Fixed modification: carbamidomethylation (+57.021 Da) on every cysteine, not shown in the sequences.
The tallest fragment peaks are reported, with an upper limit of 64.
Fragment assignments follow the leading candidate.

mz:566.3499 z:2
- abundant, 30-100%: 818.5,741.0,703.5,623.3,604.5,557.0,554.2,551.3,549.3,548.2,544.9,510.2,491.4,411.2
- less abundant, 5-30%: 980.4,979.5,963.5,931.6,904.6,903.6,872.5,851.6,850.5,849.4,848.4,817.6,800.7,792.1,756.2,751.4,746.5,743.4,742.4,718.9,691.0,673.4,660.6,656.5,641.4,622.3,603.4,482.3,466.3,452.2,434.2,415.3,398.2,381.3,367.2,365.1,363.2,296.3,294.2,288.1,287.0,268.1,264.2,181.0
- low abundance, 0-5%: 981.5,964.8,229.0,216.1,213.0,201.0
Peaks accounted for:
y2+: 264.2
y3+: 363.2
y4+: 434.2
y5+: 491.4
y6+: 604.5
y7+: 703.5
y8+: 818.5
y9+: 931.6
y9++: 466.3
b2+: 201.0
b6+: 641.4
b10+: 981.5
b3-H2O+: 296.3
b4-H2O+: 411.2
b5-H2O+: 510.2
b6-H2O+: 623.3
b8-H2O+: 751.4
b9-H2O+: 850.5
b10-H2O+: 963.5
p-H2O++: 557.0
b9-H2O+ M+1: 851.6
Sequence: EALDVLGAVLK(+4) [99%]
Monoisotopic mass: 1130.6849 Da
Intensity explained: 50%
Bonds covered: 9 of 10
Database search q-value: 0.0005
Protein match: Small ribosomal subunit protein mS27 (MRPS27, Q92552)
Protein positions: 278-288
Measured neutral mass: 1130.685 Da
Stretches of unproven order: E1-A2

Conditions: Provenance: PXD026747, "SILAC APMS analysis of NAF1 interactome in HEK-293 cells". This sample is of Homo sapiens origin. Recorded for this sample: strain: Flp-In T-REx 293; material: cells; time: 3 h induction. Proteolysis: trypsin. Run on LTQ Orbitrap Elite. Fragment m/z values are accurate only to about 0.5.